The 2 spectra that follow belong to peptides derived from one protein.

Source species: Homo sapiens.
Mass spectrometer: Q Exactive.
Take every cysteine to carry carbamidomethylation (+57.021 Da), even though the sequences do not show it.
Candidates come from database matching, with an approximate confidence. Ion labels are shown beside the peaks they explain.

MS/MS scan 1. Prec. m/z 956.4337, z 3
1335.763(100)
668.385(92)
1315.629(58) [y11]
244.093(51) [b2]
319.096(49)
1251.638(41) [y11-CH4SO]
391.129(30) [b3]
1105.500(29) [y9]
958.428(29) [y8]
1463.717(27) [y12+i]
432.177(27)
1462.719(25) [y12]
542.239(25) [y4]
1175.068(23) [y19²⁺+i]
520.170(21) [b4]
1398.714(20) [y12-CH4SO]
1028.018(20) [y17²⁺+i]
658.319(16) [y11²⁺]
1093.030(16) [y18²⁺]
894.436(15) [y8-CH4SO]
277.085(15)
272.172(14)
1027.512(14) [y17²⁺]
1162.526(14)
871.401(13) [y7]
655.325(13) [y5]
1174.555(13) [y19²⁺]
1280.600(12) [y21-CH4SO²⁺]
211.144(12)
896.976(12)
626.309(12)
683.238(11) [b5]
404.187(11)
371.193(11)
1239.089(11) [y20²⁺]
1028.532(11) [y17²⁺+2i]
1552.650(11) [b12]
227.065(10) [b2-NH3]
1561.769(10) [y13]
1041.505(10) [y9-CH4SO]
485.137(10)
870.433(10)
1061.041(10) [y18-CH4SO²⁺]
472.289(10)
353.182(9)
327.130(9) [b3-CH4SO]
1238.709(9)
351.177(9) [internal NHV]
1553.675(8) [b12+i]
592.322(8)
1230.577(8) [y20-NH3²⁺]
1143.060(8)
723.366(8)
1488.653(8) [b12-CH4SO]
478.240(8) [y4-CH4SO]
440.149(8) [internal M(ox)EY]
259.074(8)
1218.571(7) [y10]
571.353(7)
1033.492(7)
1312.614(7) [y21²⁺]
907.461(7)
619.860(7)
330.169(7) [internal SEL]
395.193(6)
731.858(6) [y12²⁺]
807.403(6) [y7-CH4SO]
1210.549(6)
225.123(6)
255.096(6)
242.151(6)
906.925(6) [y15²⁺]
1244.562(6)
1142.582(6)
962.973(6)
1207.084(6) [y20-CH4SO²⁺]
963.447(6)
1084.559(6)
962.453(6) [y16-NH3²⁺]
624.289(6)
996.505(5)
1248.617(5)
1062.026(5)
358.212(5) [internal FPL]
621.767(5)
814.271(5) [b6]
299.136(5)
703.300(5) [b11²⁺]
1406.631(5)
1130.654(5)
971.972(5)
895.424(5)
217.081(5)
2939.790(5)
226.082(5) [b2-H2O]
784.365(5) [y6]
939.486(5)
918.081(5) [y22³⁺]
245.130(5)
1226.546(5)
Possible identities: {"DQM(ox)EYMLQNHVFPLFSSELGYM(ox)R": "99%"}

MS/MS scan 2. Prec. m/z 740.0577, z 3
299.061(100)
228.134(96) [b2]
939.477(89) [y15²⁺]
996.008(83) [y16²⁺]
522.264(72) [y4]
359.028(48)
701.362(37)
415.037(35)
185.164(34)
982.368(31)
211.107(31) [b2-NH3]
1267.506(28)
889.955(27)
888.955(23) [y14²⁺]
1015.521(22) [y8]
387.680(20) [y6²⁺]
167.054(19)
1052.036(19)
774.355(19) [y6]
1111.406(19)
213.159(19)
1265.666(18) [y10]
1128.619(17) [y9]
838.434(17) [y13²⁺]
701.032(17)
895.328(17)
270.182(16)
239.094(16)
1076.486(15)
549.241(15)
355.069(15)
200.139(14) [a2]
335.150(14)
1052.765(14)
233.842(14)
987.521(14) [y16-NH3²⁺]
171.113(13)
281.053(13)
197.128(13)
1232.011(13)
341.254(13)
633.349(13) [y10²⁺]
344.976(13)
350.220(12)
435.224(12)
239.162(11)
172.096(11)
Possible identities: {"VQLTTCIHHIIKHDYPSR": "99%"}

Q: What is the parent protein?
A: Importin-7 (IPO7, O95373).

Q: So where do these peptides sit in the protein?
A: VQLTTCIHHIIKHDYPSR (108-125), DQMEYMLQNHVFPLFSSELGYMR (451-473).

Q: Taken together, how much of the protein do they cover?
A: 41 of 1038 residues, which is 4%.